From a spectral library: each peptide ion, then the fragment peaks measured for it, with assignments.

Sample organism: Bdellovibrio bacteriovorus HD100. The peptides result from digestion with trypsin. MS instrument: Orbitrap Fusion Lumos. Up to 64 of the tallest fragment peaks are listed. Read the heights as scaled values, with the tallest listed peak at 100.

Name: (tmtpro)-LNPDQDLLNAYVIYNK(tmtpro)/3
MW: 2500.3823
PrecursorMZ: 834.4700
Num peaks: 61
201.123 6
222.626 5
226.813 49
226.830 47
228.133 5
244.092 8
304.161 7
305.214 10 tag ion
340.771 5
376.252 8
388.288 9
418.298 9 b1
421.223 7
436.744 7
451.319 39 y1
456.173 9 PDQD internal
477.023 8
485.744 6
489.337 15
494.256 40
522.354 5
532.342 35 b2
550.800 11
565.362 25 y2
607.343 11
619.372 7
620.377 25
691.411 8
699.381 9
699.879 91
710.417 71 y3-H2O
728.427 38 y3
744.423 14 b4
745.298 7
763.413 39
806.463 6 y11-H2O^2+
839.956 16
841.428 10
841.522 25
872.480 7 b5
892.467 11
893.470 36
918.995 28
940.579 13 y5
976.012 26
982.003 5
986.508 6
987.505 47 b6
1006.558 6
1016.026 8
1024.539 100
1051.576 11
1063.574 18
1081.567 31
1087.046 7
1099.596 6
1100.588 20 b7
1166.608 10
1213.673 7 b8
1512.912 12
2260.701 6
Confidence in the match: 99%

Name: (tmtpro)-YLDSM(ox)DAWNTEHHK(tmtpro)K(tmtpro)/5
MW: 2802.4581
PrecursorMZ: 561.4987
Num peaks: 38
204.634 10
226.814 78
226.830 63
230.170 21
253.636 9
305.214 25 tag ion
359.240 13
386.583 11 y4^3+
388.289 15
433.275 19
440.284 12 a1
442.314 22 y2^2+
446.271 26
448.813 10
451.320 39 y1
468.278 66 b1
495.955 11
510.844 38 y3^2+
531.625 32
543.806 36
581.362 32 b2
619.671 19
625.343 40 y10^3+
696.390 39 b3
745.459 10
751.438 16 y7^2+
762.421 12
762.925 18
764.426 41
822.901 24
948.549 15
961.524 100
965.535 48
967.537 97
993.527 13
1155.925 14
1281.384 11
2204.821 12
Confidence in the match: 99%

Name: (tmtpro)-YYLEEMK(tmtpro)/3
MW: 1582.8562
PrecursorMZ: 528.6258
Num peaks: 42
136.075 12 imm. Y
215.084 3
215.139 2 LE-CO internal
226.822 19
230.170 5
231.097 2 EE-CO internal
233.095 3
241.081 7 EE-H2O internal
243.133 4 LE internal
259.092 6 EE internal
291.684 4 y2^2+
305.214 13 tag ion
340.916 1
372.178 1 LEE internal
388.287 4
418.297 1
440.282 13 a1
450.317 3
451.319 100 y1
467.273 2
468.277 72 b1
582.360 40 y2
603.346 19 a2
613.339 2
630.337 3
631.340 94 b2
655.002 1
693.392 5 y3-H2O
711.402 14 y3
716.429 9 a3
744.424 41 b3
745.504 2
761.435 2
804.423 3
822.432 4 y4-H2O
840.446 7 y4
845.469 2 a4
873.466 21 b4
897.539 2
975.520 2
1002.504 6 b5
1003.513 7 b5 isotope
Confidence in the match: 99%